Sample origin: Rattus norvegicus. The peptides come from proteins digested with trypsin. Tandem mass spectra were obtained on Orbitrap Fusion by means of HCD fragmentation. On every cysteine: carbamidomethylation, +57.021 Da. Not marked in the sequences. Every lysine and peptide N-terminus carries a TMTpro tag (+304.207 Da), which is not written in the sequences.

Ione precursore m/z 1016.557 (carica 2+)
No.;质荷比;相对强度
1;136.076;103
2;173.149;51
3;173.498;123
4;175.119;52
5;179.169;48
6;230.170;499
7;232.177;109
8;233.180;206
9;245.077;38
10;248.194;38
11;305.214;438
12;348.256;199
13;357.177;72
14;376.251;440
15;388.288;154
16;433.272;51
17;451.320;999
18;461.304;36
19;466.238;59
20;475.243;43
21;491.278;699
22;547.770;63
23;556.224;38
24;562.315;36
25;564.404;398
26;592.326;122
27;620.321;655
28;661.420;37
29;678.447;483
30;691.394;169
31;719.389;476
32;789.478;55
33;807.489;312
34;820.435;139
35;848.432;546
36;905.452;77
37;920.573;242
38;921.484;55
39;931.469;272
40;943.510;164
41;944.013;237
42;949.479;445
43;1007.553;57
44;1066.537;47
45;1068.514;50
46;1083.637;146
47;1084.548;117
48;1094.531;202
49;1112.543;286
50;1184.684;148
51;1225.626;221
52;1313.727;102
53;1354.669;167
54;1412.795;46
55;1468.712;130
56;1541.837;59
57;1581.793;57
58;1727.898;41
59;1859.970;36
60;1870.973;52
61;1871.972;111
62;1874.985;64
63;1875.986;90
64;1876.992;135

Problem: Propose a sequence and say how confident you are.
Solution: ADEVETYLENLK, probability 99%

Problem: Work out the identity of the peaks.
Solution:
451.320,y1
564.404,y2
678.447,y3
807.489,y4
920.573,y5
1083.637,y6
1184.684,y7
1313.727,y8
1412.795,y9
1541.837,y10
376.251,b1
491.278,b2
620.321,b3
719.389,b4
848.432,b5
949.479,b6
1112.543,b7
1225.626,b8
1354.669,b9
1468.712,b10
1581.793,b11
661.420,y3-NH3
789.478,y4-H2O
931.469,b6-H2O
1094.531,b7-H2O
348.256,a1
592.326,a3
691.394,a4
820.435,a5
921.484,a6
1084.548,a7
1007.553,precursor-H2O(2+)
245.077,internal-DE
357.177,internal-LEN
136.076,Y immonium
305.214,cleaved tag

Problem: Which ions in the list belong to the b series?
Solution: b1, b2, b3, b4, b5, b6, b7, b8, b9, b10 and b11.

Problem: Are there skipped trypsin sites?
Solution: Zero missed sites.

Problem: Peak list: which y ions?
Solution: y1, y2, y3, y4, y5, y6, y7, y8, y9 and y10.

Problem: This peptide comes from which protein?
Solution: Transmembrane protein 87A (Predicted) (Tmem87a, A6HPI7), residues 135 to 146.